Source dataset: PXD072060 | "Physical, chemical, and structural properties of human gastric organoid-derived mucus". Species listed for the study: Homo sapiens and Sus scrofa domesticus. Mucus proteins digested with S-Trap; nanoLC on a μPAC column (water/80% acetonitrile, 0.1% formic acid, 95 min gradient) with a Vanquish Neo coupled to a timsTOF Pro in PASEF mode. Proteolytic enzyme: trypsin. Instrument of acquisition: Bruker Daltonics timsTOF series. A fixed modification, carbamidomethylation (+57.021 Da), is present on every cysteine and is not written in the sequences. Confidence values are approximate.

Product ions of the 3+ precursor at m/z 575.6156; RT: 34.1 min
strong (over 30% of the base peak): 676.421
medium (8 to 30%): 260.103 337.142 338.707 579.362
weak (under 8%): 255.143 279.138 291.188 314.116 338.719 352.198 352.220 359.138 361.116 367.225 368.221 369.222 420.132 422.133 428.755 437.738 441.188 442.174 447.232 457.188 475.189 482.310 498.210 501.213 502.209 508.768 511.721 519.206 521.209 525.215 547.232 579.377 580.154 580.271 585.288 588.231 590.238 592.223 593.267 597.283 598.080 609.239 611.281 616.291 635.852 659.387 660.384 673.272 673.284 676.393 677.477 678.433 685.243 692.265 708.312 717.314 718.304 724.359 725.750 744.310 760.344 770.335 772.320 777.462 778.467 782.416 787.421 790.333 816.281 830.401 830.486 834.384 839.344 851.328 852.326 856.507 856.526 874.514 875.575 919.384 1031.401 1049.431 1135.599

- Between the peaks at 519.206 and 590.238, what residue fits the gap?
  The two peaks differ by 71.032; this matches alanine (A), residue mass 71.037.

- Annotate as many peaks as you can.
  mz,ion
255.143,y2-NH3
260.103,b2
338.707,y6 2+
352.198,y3-NH3
359.138,internal TCP
369.222,y3
420.132,b3
428.755,y8-H2O 2+
482.310,y4
508.768,y9-H2O 2+
519.206,b4
579.362,y5
590.238,b5
659.387,y6-NH3
673.284,b6-H2O
676.421,y6
724.359,y13-H2O 2+
777.462,y7
851.328,b7
856.507,y8-H2O
874.514,y8
1031.401,b9-H2O
1049.431,b9
1135.599,y10

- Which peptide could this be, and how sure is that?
  #1 MQCVATCPTPPLPPR [confident]